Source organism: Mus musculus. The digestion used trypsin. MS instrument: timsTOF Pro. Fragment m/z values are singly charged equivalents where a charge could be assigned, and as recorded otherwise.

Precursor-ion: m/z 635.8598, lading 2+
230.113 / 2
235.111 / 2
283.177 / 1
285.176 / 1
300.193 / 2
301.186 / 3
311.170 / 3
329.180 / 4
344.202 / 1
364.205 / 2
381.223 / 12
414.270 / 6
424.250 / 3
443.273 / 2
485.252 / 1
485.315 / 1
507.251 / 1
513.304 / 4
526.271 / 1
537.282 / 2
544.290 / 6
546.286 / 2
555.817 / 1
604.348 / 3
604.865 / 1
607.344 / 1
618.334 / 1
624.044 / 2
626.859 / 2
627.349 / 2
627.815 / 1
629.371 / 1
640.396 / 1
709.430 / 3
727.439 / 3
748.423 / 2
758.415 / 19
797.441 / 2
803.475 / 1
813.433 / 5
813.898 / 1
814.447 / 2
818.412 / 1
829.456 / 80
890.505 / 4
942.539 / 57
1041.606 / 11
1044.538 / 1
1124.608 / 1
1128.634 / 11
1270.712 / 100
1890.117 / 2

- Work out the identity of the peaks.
  381.223	y3 +PHK
544.290	y4 +Y
758.415	y5 +K(+86.04)
829.456	y6 +A
942.539	y7 +I
1041.606	y8 +V
1128.634	y9 +S
230.113	b3 +AAS
329.180	b4 +V
513.304	b6 +IA
727.439	b7 +K(+86.04)
890.505	b8 +Y
1124.608	b10 +PH
555.817	y9-H2O++
311.170	b4-H2O
424.250	b5-H2O
709.430	b7-H2O
301.186	a4
626.859	p-H2O++
627.349	p-NH3++
1270.712	p
300.193	internal SVI

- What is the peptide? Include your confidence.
  - AASVIAK(+86.04)YPHK - probable

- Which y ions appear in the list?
  y3, y4, y5, y6, y7, y8 and y9.